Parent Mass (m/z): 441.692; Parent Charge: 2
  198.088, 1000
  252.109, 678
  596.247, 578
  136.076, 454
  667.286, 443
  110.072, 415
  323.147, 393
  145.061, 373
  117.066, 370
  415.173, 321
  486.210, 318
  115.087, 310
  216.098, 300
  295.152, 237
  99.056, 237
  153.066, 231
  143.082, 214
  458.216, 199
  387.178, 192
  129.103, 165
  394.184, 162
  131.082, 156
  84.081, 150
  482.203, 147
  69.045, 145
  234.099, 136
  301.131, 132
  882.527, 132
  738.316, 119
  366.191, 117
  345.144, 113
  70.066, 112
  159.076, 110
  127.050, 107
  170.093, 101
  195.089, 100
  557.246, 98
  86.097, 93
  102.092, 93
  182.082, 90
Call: GSAAGGHYY (99%)
PTMs: none
Share of listed intensity explained: 70%
Cleavages seen: 6 of 8
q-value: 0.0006
Protein match: Ubiquitin carboxyl-terminal hydrolase 47 (USP47, Q96K76)
Measured neutral mass: 881.369 Da
Residues whose order the peaks leave open: G1-S2
Peak assignments:
y1 +Y 182.082
y2 +Y 345.144
y3 +H 482.203
y5 +GG 596.247
y6 +A 667.286
y7 +A 738.316
b2 +GS 145.061
b3 +A 216.098
b2-H2O 127.050
b3-H2O 198.088
a2 117.066
internal AA-CO 115.087
internal SA-CO 131.082
internal AA 143.082
internal SA 159.076
internal GH 195.089
internal GGH 252.109
internal HY 301.131
internal AGGH 323.147
internal GGHY 415.173
imm. H 110.072
imm. Y 136.076

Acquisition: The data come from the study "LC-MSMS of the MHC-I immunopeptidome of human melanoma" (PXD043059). Sampled organism(s): Homo sapiens. Experimental condition: extract: MHC class I immunoprecipitated peptides. Enzyme: none (no digestion step). Instrument used: orbitrap.